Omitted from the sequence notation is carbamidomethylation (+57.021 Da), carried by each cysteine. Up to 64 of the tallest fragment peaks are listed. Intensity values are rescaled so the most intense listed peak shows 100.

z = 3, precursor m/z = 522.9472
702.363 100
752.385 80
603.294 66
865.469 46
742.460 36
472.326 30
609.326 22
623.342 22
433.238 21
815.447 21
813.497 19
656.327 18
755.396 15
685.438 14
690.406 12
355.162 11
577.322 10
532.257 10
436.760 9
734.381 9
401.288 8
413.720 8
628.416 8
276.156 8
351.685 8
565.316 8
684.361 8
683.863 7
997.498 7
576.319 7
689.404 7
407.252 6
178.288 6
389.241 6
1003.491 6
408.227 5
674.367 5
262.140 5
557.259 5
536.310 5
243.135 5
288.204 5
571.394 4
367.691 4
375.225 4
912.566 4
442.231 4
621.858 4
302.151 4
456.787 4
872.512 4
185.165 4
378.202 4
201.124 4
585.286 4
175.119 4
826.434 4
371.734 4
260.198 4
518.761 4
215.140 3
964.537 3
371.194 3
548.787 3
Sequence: no peptide assigned
Measured neutral mass: 1565.820 Da

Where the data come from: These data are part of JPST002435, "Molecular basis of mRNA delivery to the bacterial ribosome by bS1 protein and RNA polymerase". Species of origin: Escherichia coli. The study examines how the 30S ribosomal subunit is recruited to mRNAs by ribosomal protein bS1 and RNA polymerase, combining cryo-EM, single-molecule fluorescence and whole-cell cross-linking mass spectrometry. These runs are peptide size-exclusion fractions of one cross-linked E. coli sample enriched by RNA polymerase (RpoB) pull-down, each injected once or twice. Sample details: fraction: peptide SEC fraction 9. The protein sample was treated with trypsin for digestion. MS instrument: Orbitrap Fusion Lumos | fragmentation: HCD.